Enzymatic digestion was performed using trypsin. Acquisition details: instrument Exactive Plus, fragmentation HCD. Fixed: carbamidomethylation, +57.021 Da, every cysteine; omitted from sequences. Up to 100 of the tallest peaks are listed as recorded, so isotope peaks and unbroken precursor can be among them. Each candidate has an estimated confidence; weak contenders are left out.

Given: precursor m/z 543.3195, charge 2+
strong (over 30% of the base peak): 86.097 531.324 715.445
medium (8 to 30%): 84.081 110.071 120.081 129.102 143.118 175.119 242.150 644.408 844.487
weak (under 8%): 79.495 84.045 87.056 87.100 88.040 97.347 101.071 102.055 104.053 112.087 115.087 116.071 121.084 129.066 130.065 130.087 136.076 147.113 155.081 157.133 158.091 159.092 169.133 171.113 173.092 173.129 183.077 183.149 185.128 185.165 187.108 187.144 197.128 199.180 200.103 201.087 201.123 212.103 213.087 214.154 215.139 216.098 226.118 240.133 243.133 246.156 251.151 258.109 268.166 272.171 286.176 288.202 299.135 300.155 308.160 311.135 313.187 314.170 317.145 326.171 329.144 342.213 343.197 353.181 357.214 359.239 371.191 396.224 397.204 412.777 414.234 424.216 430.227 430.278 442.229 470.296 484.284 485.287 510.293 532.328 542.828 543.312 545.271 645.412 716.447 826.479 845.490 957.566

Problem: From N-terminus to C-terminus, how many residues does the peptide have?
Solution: A total of 11 residues.

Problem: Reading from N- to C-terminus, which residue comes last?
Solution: Arginine, i.e. R.

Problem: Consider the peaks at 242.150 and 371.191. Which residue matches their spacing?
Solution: It works out to 129.041, which fits glutamate (E) (residue mass 129.043).

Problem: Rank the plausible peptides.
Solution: AGLEAITALAR
Chance of being right: 99%
Runners-up: n/a

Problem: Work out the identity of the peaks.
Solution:
immonium E-H2O: 84.045
immonium L/I: 86.097
immonium L/I 13C: 87.100
a2+: 101.071
immonium E: 102.055
immonium R-NH3: 112.087
b2+: 129.066
internal GL-CO: 143.118
internal TA-H2O: 155.081
internal AI-CO: 157.133
y1-NH3+: 158.091
internal GL: 171.113
internal TA: 173.092
y1+: 175.119
internal EA-H2O: 183.077
internal AI: 185.128
internal IT-CO: 187.144
internal IT-H2O: 197.128
internal EA: 201.087
a3+: 214.154
internal IT: 215.139
b3+: 242.150
internal LE: 243.133
y2+: 246.156
internal AIT-H2O: 268.166
internal AIT: 286.176
internal GLE: 300.155
internal LEA: 314.170
y3-NH3+: 342.213
a4+: 343.197
b4-H2O+: 353.181
internal AITA: 357.214
y3+: 359.239
b4+: 371.191
y8-NH3++: 414.234
b5-H2O+: 424.216
y4+: 430.278
b5+: 442.229
y5+: 531.324
y5+ 13C: 532.328
y6+: 644.408
y6+ 13C: 645.412
y7+: 715.445
y7+ 13C: 716.447
y8-H2O+: 826.479
y8+: 844.487
y8+ 13C: 845.490
y9+: 957.566

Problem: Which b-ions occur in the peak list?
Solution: b2, b3, b4 and b5.

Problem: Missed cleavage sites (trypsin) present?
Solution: Missed sites: 0.

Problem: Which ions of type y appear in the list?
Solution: y1, y2, y3, y4, y5, y6, y7, y8 and y9.

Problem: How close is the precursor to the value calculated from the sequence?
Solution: The expected m/z is 543.3193, making the error +0.4 ppm.